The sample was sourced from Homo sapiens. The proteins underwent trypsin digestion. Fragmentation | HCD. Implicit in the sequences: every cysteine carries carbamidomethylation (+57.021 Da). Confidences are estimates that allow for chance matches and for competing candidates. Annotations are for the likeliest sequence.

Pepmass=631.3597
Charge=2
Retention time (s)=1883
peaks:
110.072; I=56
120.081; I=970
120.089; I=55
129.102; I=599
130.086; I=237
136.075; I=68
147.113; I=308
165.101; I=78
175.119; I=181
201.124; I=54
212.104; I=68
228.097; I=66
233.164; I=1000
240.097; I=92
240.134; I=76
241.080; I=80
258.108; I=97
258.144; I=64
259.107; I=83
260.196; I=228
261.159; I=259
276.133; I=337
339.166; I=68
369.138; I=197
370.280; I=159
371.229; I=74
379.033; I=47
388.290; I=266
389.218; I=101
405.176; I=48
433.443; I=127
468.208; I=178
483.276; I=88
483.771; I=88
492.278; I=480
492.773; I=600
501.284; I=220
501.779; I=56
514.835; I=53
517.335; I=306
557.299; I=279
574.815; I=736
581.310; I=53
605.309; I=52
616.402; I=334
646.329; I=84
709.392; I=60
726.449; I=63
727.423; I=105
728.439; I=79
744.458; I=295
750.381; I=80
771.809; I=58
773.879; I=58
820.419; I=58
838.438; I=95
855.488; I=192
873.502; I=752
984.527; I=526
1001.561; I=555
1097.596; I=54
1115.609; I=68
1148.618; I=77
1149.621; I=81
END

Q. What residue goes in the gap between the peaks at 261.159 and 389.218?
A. The gap comes to 128.059. The residue that fits is glutamine (Q), residue mass 128.059.

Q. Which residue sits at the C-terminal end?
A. Lysine, symbol K.

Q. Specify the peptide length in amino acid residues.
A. 10 amino acid residues.

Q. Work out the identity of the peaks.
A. y1 +K 147.113, y2 +L 260.196, y3 +K 388.290, y4 +E 517.335, y5 +V 616.402, y6 +Q 744.458, y7 +E 873.502, y8 +Q 1001.561, y8^2+ 501.284, y9 +F 1148.618, y9^2+ 574.815, b2 +IF 261.159, b3 +Q 389.218, b5 +EQ 646.329, b9 1115.609, y1-18 129.102, y1-17 130.086, y3-18 370.280, y6-18 726.449, y6-17 727.423, y7-18 855.488, y8-18^2+ 492.278, y8-17^2+ 492.773, b8-18 984.527, b9-18 1097.596, a2 233.164, int. QE-18 240.097, int. EK-18 240.134, int. QE 258.108, int. EK 258.144, int. FQ 276.133, int. EKL 371.229, int. FQE 405.176, immonium F 120.081, y9 13C 1149.621

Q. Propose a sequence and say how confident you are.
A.
1. IFQEQVEKLK (99%)

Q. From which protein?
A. COUP transcription factor 2 (NR2F2, P24468), residues 294 to 303; it is shared, with other genes numbering 1.